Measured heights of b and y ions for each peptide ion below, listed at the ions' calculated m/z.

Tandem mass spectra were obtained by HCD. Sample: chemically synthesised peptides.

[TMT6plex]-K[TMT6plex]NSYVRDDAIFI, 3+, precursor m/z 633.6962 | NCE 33
132.1019 ... 23 = y1
279.1703 ... 72 = y2
294.2177 ... 6 = b1++
351.2392 ... 4 = b2++
394.7552 ... 7 = b3++
476.2868 ... 6 = b4++
525.8210 ... 4 = b5++
603.8716 ... 3 = b6++
661.3851 ... 5 = b7++
718.8986 ... 36 = b8++
754.4171 ... 68 = b9++
810.9591 ... 100 = b10++
884.4933 ... 31 = b11++
1198.6102 ... 2 = y10

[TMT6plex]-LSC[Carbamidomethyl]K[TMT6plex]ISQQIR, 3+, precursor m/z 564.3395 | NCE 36
175.1190 ... 83 = y1
288.2030 ... 7 = y2
343.2543 ... 23 = b1
416.2616 ... 3 = y3
430.2863 ... 7 = b2
474.2910 ... 52 = b4++
530.8331 ... 55 = b5++
544.3202 ... 7 = y4
551.3507 ... 10 = y7++
574.3491 ... 43 = b6++
590.3170 ... 5 = b3
631.3522 ... 38 = y5
638.3784 ... 67 = b7++
674.8821 ... 70 = y9++
702.4077 ... 100 = b8++
744.4363 ... 17 = y6
758.9497 ... 58 = b9++
947.5748 ... 3 = b4

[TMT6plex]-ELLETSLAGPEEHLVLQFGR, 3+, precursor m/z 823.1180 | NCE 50
175.1190 ... 19 = y1
232.1404 ... 7 = y2
359.2128 ... 84 = b1
360.2136 ... 10 = y6++
379.2088 ... 10 = y3
472.2969 ... 100 = b2
507.2674 ... 8 = y4
585.3809 ... 72 = b3
620.3515 ... 16 = y5
714.4235 ... 57 = b4
719.4199 ... 21 = y6
815.4712 ... 27 = b5
832.5040 ... 16 = y7
902.5032 ... 19 = b6
969.5629 ... 8 = y8
1015.5873 ... 4 = b7
1086.6244 ... 3 = b8
1098.6055 ... 2 = y9
1143.6459 ... 1 = b9
1381.7223 ... 1 = y12

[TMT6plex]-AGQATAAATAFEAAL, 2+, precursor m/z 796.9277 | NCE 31
132.1019 ... 11 = y1
203.1390 ... 16 = y2
274.1761 ... 5 = y3
301.2073 ... 11 = b1
486.2874 ... 16 = b3
557.3245 ... 16 = b4
658.3721 ... 53 = b5
729.4092 ... 68 = b6
800.4464 ... 74 = b7
871.4835 ... 100 = b8
935.4833 ... 16 = y10
972.5312 ... 68 = b9
1043.5682 ... 89 = b10
1190.6367 ... 16 = b11
1319.6793 ... 11 = b12

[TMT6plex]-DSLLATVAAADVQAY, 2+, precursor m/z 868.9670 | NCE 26
182.0812 ... 50 = y1
381.1768 ... 50 = y3
729.4344 ... 75 = b5
830.4821 ... 75 = b6
929.5505 ... 100 = b7
1000.5876 ... 100 = b8
1071.6248 ... 50 = b9
1142.6619 ... 25 = b10
1257.6888 ... 50 = b11
1356.7572 ... 50 = b12

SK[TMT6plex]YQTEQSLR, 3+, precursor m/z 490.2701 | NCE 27
175.1190 ... 6 = y1
288.2030 ... 3 = y2
367.1956 ... 7 = y6++
368.7132 ... 5 = b4++
375.2350 ... 7 = y3
419.2370 ... 9 = b5++
445.2972 ... 100 = b2
483.7583 ... 7 = b6++
503.2936 ... 25 = y4
512.7565 ... 8 = y8++
608.3605 ... 30 = b3
632.3362 ... 32 = y5
733.3839 ... 68 = y6
736.4191 ... 8 = b4
861.4424 ... 7 = y7

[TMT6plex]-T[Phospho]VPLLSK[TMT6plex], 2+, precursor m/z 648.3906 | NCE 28
376.2757 ... 12 = y1
393.7680 ... 5 = y5++
411.1842 ... 66 = b1
463.3078 ... 21 = y2
510.2526 ... 37 = b2
576.3918 ... 11 = y3
689.4759 ... 3 = y4
720.3895 ... 3 = b4
786.5287 ... 100 = y5
833.4735 ... 4 = b5
885.5970 ... 29 = y6

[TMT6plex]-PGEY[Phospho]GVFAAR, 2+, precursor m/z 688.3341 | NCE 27
175.1190 ... 100 = y1
246.1561 ... 34 = y2
317.1932 ... 44 = y3
327.2230 ... 4 = b1
384.2444 ... 21 = b2
464.2616 ... 24 = y4
513.2870 ... 31 = b3
620.3515 ... 8 = y6
756.3167 ... 5 = b4
813.3381 ... 5 = b5
863.3811 ... 17 = y7
912.4066 ... 33 = b6
1049.4452 ... 8 = y9
1059.4750 ... 27 = b7
1130.5121 ... 23 = b8
1201.5492 ... 36 = b9

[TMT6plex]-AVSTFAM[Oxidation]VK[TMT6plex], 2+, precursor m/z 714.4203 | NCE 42
301.2073 ... 100 = b1
376.2757 ... 62 = y1
400.2757 ... 56 = b2
475.3441 ... 30 = y2
487.3078 ... 35 = b3
588.3555 ... 34 = b4
622.3796 ... 3 = y3
693.4167 ... 2 = y4
735.4238 ... 31 = b5
806.4610 ... 36 = b6
840.4851 ... 1 = y5
953.4964 ... 2 = b7